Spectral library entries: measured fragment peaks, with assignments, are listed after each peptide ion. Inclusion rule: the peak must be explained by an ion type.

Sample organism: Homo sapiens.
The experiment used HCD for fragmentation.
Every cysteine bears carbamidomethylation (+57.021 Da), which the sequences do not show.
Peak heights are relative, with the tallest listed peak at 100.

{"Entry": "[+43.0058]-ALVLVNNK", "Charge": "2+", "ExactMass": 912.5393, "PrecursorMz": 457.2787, "peak_mz": [115.050,129.102,130.086,147.113,185.165,200.139,213.160,214.119,228.134,229.093,244.129,261.156,299.208,312.228,326.244,327.203,328.162,358.173,375.199,474.268,570.325,587.351,669.392,686.420,799.506], "rel": [26,25,3,7,40,16,32,8,100,8,11,34,5,3,3,29,4,22,52,57,8,72,3,38,6], "ion": ["b1","y1-H2O","y1-NH3","y1","int. LV-CO","a2","int. LV","int. VN","b2","int. NN","y2-NH3","y2","a3","int. VLV","int. LVL","b3","int. VNN","y3-NH3","y3","y4","y5-NH3","y5","y6-NH3","y6","y7"]}
Chance of being right: 0.99

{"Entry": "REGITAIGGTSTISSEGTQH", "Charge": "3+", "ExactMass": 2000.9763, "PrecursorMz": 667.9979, "peak_mz": [110.071,156.076,216.097,267.107,305.668,385.179,399.726,428.236,442.203,456.254,478.760,513.271,557.306,563.795,571.244,628.339,658.275,713.430,727.297,741.423,745.308,798.445,855.466,858.393,956.514,959.437,1025.541,1046.470,1126.581,1144.595], "rel": [10,31,8,18,9,7,11,8,25,13,20,12,8,14,16,55,35,11,12,52,100,22,25,26,18,16,9,10,24,11], "ion": ["immonium H","y1","int. GGT","y2-NH3","b6-H2O++","y3","b8++","b9++","y4","b4","b10++","b11-H2O++","b5","b12-H2O++","y5","b6","y6","a7","y7-H2O","b7","y7","b8","b9","y8","b10","y9","b11-H2O","y10","b12-H2O","b12"]}
Chance of being right: 0.99

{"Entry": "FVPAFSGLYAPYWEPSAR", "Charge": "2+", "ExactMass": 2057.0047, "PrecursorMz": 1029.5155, "peak_mz": [120.081,141.103,169.098,175.120,219.150,316.165,403.201,430.245,559.290,573.308,1005.488,1076.531,1239.590,1409.683,1496.739,1643.792], "rel": [6,5,23,4,9,21,7,28,10,12,100,51,43,21,18,9], "ion": ["immonium F","int. PA-CO","int. PA","y1","a2","y3-NH3","int. PAFS","y4","y5","int. PAFSGL","y8","y9","y10","y12","y13","y14"]}
Chance of being right: 0.99

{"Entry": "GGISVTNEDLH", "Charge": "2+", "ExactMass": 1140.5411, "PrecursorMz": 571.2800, "peak_mz": [110.072,156.077,159.113,171.113,187.108,200.140,201.124,228.135,269.161,297.156,315.167,384.188,386.239,396.225,414.237,513.229,627.274,728.322,827.390,896.418,914.422], "rel": [6,16,9,5,7,6,9,14,19,15,18,15,9,15,6,9,21,100,29,7,53], "ion": ["immonium H","y1","int. SV-CO","int. GI","int. SV","a3","int. IS","b3","y2","b4-H2O","b4","y3","a5","b5-H2O","b5","y4","y5","y6","y7","y8-H2O","y8"]}
Chance of being right: 0.99

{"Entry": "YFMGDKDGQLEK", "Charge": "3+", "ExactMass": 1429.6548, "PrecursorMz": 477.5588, "peak_mz": [101.071,102.055,104.053,120.081,129.102,130.086,136.075,147.112,258.144,283.143,311.139,466.736,495.247,560.767,574.319,689.344,989.485], "rel": [9,7,16,50,64,18,100,27,5,38,6,5,12,12,8,13,10], "ion": ["immonium Q","immonium E","immonium M","immonium F","y1-H2O","y1-NH3","immonium Y","y1","y2-H2O","a2","b2","y8++","y9++","y10++","y5","y6","y9"]}
Chance of being right: 0.99